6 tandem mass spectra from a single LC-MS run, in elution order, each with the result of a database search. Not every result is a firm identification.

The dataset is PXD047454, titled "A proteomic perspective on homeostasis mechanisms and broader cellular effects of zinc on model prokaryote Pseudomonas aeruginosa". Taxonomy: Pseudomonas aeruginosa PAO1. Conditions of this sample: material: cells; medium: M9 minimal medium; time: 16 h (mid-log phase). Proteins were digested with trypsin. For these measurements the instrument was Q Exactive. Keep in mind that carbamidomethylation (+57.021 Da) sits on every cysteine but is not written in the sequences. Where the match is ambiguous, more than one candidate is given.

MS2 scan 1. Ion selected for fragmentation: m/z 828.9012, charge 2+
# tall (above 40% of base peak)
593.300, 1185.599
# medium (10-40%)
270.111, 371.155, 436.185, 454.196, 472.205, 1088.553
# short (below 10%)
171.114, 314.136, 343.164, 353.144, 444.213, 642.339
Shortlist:
1. TPDGTPPVEDTAVETK, 90%
Matched intensity: 93%; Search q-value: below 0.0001; Taxon: Pseudomonas aeruginosa
Peak identities:
1185.599  y11
593.300  y11++
454.196  b5-H2O
1088.553  y10
472.205  b5
371.155  b4
270.111  internal-PDG
353.144  b4-H2O
171.114  a2
444.213  a5
343.164  a4
314.136  b3

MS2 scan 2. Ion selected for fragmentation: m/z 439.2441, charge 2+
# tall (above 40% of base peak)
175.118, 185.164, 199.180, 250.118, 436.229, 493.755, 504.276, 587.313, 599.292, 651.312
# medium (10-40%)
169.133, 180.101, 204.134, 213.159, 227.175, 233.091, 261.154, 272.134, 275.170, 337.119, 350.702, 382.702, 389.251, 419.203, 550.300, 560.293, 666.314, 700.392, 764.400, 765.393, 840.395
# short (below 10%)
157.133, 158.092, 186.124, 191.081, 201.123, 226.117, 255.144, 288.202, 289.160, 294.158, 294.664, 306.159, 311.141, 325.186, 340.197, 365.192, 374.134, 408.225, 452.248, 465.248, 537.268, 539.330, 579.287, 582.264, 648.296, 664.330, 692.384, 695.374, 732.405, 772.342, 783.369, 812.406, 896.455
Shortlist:
1. LLM(+15.99)DTLR, 99%
Matched intensity: 42%; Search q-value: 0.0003; Taxon: Pseudomonas aeruginosa
Peak identities:
199.180  a2
587.313  y5-CH4SO
651.312  y5
175.118  y1
504.276  y4
389.251  y3
700.392  y6-CH4SO
227.175  b2
764.400  y6
350.702  y6-CH4SO++
382.702  y6++
158.092  y1-NH3
288.202  y2

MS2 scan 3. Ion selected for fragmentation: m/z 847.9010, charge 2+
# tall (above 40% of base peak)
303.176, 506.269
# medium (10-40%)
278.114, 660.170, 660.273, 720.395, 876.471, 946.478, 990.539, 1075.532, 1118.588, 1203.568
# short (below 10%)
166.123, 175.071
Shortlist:
1. SSGDETQNGVTLPAYR, 90%
Matched intensity: 52%; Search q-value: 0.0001; Taxon: Pseudomonas aeruginosa
Peak identities:
506.269  y4
720.395  y6
1118.588  y10
990.539  y9
175.071  b2

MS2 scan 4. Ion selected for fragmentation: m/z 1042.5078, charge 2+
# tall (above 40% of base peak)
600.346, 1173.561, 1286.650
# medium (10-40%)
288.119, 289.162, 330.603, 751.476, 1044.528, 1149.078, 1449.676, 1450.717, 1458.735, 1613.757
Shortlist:
1. LASAEYYLEQGCVPGGTLR, 60%
Peak identities:
600.346  y6
1173.561  y11
1286.650  y12
1044.528  y10
288.119  internal-SAE

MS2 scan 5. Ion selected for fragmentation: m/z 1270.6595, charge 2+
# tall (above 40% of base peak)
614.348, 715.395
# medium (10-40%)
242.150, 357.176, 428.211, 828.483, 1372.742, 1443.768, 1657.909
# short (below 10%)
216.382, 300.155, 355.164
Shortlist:
1. ADLQIDDLNVASNETLITPEQLK, 90%
Matched intensity: 91%; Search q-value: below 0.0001; Taxon: Pseudomonas aeruginosa
Peak identities:
614.348  y5
715.395  y6
1443.768  y13
428.211  b4
242.150  internal-LQ
1372.742  y12
357.176  internal-DLQ
828.483  y7
300.155  b3

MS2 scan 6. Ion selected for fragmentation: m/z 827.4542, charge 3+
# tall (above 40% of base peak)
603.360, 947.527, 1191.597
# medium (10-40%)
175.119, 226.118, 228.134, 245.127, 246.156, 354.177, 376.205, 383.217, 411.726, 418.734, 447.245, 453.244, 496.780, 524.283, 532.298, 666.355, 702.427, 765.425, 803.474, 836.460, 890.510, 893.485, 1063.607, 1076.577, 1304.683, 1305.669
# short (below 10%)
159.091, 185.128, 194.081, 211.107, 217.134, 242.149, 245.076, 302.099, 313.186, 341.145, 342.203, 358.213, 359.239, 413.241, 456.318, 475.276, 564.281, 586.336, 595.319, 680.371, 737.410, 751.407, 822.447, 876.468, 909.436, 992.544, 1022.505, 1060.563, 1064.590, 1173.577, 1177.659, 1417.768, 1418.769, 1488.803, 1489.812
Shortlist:
1. VQPQQVAAAVALLDEGSTVPFIAR, 99%
Matched intensity: 70%; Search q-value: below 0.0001; Taxon: Pseudomonas aeruginosa
Peak identities:
603.360  y5
947.527  y9
1191.597  y11
228.134  b2
354.177  internal-QPQ
702.427  y6
893.485  b9
1076.577  y10
890.510  y8
803.474  y7
453.244  b4
175.119  y1
246.156  y2
226.118  internal-QP
1304.683  y12
524.283  internal-PQQVA
245.127  internal-PF
211.107  b2-NH3
586.336  y5-NH3
992.544  b10
680.371  b6
822.447  b8
595.319  internal-PQQVAA
342.203  internal-LLD
245.076  internal-DE
1173.577  y11-H2O
242.149  internal-VAA
413.241  internal-ALLD
185.128  internal-AL
358.213  internal-PFI
302.099  internal-DEG
564.281  b5-NH3
359.239  y3
217.134  internal-PF-CO
1418.769  y13 iso1
313.186  internal-VAAA
751.407  b7
1488.803  y14
1417.768  y13